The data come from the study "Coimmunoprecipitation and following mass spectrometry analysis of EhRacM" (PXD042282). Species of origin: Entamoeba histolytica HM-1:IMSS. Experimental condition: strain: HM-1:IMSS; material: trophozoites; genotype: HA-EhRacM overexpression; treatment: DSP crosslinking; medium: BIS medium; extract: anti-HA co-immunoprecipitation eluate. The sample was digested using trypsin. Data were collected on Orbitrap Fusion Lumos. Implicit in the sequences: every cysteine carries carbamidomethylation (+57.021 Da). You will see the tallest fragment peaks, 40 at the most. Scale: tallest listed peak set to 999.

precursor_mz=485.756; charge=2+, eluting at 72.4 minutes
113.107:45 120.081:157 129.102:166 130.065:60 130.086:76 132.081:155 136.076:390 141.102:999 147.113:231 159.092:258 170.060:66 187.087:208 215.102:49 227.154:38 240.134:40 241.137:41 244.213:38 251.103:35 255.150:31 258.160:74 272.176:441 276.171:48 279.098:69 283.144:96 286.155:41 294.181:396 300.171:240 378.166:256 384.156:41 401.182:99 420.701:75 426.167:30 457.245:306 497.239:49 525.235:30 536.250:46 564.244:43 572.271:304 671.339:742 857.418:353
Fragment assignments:
120.081 Imm-F
129.102 y1-H2O
130.086 y1-NH3
136.076 Imm-Y
147.113 y1
159.092 Imm-W
215.102 internal VD
251.103 internal DY-CO
258.160 internal WV-CO
272.176 a2
276.171 y2-H2O
279.098 internal DY
286.155 internal WV
294.181 y2
300.171 b2
378.166 internal VDY
401.182 internal WVD
420.701 y6-NH3++
426.167 internal DYF
457.245 y3
525.235 internal VDYF
564.244 internal WVDY
572.271 y4
671.339 y5
857.418 y6
Proposed sequence: LWVDYFK
Conf.: firm, 99%
Mods: none
Chemical formula: C50H67N9O11
Explained intensity: 72%
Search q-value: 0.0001
Protein match: nucleoside-diphosphate kinase (EHI_104360, C4LZ47)
Location: 136-142
Species: Entamoeba histolytica
Neutral mass: 969.497 Da